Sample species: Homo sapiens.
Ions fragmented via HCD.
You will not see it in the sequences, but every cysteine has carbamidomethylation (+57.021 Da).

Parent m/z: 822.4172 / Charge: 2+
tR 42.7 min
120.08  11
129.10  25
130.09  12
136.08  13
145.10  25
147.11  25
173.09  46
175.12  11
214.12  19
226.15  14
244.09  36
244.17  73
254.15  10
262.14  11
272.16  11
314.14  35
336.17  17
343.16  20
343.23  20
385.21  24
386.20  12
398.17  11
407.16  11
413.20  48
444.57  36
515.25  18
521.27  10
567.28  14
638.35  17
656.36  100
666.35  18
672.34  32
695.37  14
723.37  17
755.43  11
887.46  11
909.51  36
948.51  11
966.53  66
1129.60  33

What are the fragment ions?
  147.11 y1 +K
  244.17 y2 +P
  343.23 y3 +V
  656.36 y6 +PTD
  755.43 y7 +V
  909.51 y9 +PG
  966.53 y10 +G
  1129.60 y11 +Y
  173.09 b2 +TA
  272.16 b3 +V
  386.20 b4 +N
  515.25 b5 +E
  129.10 y1-H2O
  130.09 y1-NH3
  226.15 y2-H2O
  638.35 y6-H2O
  948.51 y10-H2O
  254.15 b3-H2O
  145.10 a2
  214.12 int(VN)
  244.09 int(NE)
  314.14 int(PTD)
  343.16 int(VNE)
  407.16 int(NEY)
  413.20 int(VPTD)
  567.28 int(PGVPTD)
  136.08 imm Y

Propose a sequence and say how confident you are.
TAVNEYGPGVPTDVPK - almost certain, 99%

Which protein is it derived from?
Titin (TTN, Q8WZ42), residues 19700 to 19715.

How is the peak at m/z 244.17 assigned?
m/z 244.17 is identified as y2, representing the last 2 residues (PK), charge 1+.

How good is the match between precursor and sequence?
The theoretical value, m/z 822.4174, yields a relative error of -0.2 ppm.

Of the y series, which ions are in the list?
y1, y2, y3, y6, y7, y9, y10 and y11.